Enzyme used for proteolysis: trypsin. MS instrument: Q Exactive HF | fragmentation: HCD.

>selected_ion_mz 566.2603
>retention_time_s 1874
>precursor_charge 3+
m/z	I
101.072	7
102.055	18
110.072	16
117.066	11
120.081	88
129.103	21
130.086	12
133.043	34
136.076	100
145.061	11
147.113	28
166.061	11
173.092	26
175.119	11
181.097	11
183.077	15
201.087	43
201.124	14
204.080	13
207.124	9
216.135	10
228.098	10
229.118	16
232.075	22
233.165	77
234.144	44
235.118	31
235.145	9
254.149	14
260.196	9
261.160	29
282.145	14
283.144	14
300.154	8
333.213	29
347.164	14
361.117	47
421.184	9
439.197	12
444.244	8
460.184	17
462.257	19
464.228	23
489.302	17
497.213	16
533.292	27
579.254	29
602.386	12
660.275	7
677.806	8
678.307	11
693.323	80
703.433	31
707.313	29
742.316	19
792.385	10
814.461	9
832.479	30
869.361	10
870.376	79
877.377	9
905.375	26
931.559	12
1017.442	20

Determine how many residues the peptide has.
It contains 15 residues.

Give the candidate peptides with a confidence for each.
#1 GSTPHFDYVC[Carbamidomethyl]AEVSK - almost certain

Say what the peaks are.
{"imm E": 102.055, "imm H": 110.072, "a2": 117.066, "imm F": 120.081, "y1-H2O": 129.103, "y1-NH3": 130.086, "imm C(cam)": 133.043, "imm Y": 136.076, "b2": 145.061, "y1": 147.113, "y2-H2O": 216.135, "b3-H2O": 228.098, "y2": 234.144, "int AEV-H2O": 282.145, "int AEV": 300.154, "y3": 333.213, "y6 2+": 347.164, "int C[Carbamidomethyl]AE": 361.117, "y4-H2O": 444.244, "int VC[Carbamidomethyl]AE": 460.184, "y4": 462.257, "int PHFD": 497.213, "y5": 533.292, "int PHFDY": 660.275, "y11 2+": 677.806, "y11 2+ isotope": 678.307, "y6": 693.323, "b7": 742.316, "y7": 792.385, "a8": 877.377, "b8": 905.375}
Further peaks fit a co-eluting peptide: IFYQDAMSR (2+, m/z 565.77): y1 175.119, b2 261.160, y4 464.228, y5 579.254, y6 707.313, y7 870.376, y8 1017.442